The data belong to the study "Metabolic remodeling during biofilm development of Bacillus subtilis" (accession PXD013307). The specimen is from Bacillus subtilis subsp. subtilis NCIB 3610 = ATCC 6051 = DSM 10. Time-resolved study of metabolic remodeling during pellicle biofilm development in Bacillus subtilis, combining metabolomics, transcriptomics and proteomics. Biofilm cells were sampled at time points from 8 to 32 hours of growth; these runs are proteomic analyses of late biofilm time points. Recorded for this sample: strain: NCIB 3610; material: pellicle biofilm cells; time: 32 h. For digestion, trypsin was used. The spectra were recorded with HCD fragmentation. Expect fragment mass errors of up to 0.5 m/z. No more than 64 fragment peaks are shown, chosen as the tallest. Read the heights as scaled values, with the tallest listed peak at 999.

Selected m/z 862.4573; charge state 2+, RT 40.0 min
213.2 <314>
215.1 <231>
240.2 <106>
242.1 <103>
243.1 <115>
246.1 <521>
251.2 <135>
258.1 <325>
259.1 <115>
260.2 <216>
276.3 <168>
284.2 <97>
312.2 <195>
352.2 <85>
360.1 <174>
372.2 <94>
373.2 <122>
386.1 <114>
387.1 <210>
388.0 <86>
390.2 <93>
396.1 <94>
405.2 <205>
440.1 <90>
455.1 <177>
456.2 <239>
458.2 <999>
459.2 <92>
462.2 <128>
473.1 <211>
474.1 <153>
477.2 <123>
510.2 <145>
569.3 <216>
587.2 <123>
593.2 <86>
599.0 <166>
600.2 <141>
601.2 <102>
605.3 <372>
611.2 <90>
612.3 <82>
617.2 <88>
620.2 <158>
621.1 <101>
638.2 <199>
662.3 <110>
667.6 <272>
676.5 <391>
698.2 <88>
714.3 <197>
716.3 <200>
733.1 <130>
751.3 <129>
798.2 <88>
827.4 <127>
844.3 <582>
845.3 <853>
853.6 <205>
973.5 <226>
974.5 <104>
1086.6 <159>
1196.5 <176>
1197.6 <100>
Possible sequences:
- EIEEHLSQFTHIIK, probability 98%
Modifications: none
Molecular formula: C78H122N20O24
Calculated monoisotopic mass: 1722.8941 Da
Mass error: +3.5 ppm
Matched intensity: 26%
Backbone bonds with an ion: 8 of 13
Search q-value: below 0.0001
Protein match: DNA polymerase/3'-5' exonuclease PolX (polX, P94544)
Protein's organism: Bacillus subtilis
Stretches of unproven order: E1-I2, E4-H5, S7-F9, I13-K14
Fragment assignments: b11++ at 676.5, a2 at 215.1, y8 at 973.5, y2 at 260.2, a4 at 473.1, parent-H2O++ at 853.6, b5 at 638.2, b10-H2O at 1196.5, y9 at 1086.6, b5-H2O at 620.2, y4 at 510.2, b6 at 751.3, y3 at 373.2, b2 at 243.1, y8 isotope at 974.5, y2-H2O at 242.1, b10-H2O isotope at 1197.6, b3 at 372.2, y5 at 611.2